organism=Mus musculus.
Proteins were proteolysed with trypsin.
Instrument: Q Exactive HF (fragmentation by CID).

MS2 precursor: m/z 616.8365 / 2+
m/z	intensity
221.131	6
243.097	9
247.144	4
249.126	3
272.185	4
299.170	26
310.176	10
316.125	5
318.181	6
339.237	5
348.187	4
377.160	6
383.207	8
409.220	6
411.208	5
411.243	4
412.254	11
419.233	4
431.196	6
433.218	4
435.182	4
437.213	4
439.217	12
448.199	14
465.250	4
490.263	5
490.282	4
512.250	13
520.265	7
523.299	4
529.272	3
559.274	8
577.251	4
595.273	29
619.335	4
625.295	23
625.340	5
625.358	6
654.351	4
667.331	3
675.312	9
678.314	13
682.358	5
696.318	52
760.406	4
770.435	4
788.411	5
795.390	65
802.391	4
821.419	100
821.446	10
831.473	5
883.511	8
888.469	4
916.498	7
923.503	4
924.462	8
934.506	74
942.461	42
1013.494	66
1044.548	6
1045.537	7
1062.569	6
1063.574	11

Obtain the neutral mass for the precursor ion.
That works out to 1231.658 Da: (m/z − 1.00728) × 2.

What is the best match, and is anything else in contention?
(+57.02)-LQLPVWEYK
Estimated probability: 85%
Other candidates: something else - 15%

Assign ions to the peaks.
b2 299.170, y2 310.176, internal PVW 383.207, y6++ 411.208, b3 412.254, y3 439.217, internal PVWE 512.250, y4 625.295, internal PVWEY 675.312, y6 821.419, y7-H2O 916.498, b7 923.503, y7 934.506, y8-H2O 1044.548, y8-NH3 1045.537, y8 1062.569

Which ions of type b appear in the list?
b2, b3 and b7.

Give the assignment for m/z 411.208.
The signal at m/z 411.208 corresponds to y6++, namely the last 6 residues (PVWEYK), charge 2+.